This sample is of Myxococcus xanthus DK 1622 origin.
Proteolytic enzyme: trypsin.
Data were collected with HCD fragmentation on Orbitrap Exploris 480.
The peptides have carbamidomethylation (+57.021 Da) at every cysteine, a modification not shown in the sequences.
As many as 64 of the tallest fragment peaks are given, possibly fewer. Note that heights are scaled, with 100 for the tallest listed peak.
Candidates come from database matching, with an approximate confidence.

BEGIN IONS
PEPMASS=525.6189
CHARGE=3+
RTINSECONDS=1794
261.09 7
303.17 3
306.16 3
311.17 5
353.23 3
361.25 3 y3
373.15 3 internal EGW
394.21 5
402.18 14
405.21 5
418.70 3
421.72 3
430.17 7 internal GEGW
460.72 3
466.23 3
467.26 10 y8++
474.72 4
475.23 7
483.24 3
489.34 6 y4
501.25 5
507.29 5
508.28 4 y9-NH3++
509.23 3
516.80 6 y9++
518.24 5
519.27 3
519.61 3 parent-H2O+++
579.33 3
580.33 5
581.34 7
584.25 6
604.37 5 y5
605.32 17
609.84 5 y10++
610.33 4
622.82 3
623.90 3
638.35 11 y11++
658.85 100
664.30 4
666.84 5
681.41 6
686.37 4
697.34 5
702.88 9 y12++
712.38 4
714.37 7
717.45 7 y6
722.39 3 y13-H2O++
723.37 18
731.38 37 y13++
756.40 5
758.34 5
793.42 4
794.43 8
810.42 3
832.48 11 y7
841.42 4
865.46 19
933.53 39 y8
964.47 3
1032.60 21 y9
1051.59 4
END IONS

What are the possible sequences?
IGEGWVTDLDKLTK, near certain

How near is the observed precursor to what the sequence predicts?
Theoretical m/z 525.6190; mass error -0.2 ppm.

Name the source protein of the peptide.
Alpha-1,4 glucan phosphorylase (glgP, Q1D055), residues 508 to 521.

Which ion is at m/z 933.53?
m/z 933.53 is y8: the last 8 residues (TDLDKLTK), charge 1+.

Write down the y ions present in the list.
y3, y4, y5, y6, y7, y8, y9, y10, y11, y12 and y13.